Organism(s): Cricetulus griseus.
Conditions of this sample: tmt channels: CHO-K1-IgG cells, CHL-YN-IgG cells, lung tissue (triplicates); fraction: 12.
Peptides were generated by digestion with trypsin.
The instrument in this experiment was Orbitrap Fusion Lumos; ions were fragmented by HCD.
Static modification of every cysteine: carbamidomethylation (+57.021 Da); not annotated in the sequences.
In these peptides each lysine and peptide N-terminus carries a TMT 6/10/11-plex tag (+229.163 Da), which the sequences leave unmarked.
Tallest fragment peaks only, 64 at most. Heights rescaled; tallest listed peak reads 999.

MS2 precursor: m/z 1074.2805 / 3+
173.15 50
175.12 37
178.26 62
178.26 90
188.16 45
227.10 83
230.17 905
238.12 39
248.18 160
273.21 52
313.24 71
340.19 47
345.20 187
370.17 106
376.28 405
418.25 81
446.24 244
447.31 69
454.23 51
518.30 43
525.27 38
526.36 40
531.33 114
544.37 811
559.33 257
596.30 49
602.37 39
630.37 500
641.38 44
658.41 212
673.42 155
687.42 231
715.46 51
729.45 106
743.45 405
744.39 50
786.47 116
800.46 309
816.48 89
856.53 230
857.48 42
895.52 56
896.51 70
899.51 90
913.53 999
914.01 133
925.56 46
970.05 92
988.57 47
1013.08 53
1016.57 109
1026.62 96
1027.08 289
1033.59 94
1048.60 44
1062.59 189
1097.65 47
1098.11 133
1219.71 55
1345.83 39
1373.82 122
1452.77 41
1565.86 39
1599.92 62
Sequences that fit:
1. DTIALLCKPEPELNAAIPSANPAK (confidence 0.99)
Modifications: only the fixed ones; Chemical formula: C135[13C]12H245N32[15N]3O42S; Theoretical neutral mass: 3219.8146 Da; Matched intensity: 84%; Bond coverage: 20 of 23; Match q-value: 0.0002; Neutral mass: 3219.820 Da
Marked peaks: 227.10 is int. PE, 230.17 is intact tag, 340.19 is int. PEL, 345.20 is b1, 370.17 is int. PSAN, 376.28 is y1, 418.25 is a2, 446.24 is b2, 447.31 is y2, 454.23 is int. PELN, 518.30 is int. CK, 525.27 is int. PELNA, 526.36 is y3-H2O, 531.33 is a3, 544.37 is y3, 559.33 is b3, 596.30 is int. PELNAA, 602.37 is a4, 630.37 is b4, 641.38 is y4-NH3, 658.41 is y4, 687.42 is b8(2+), 715.46 is a5, 729.45 is y5, 743.45 is b5, 744.39 is int. CKPE, 800.46 is b10(2+), 816.48 is y6, 856.53 is b6, 895.52 is y7-H2O, 896.51 is y7-NH3, 913.53 is y7, 970.05 is b13(2+), 988.57 is a7, 1016.57 is b7, 1026.62 is y8, 1027.08 is b14(2+), 1062.59 is b15(2+), 1097.65 is y9, 1098.11 is b16(2+), 1345.83 is a8, 1373.82 is b8, 1599.92 is b10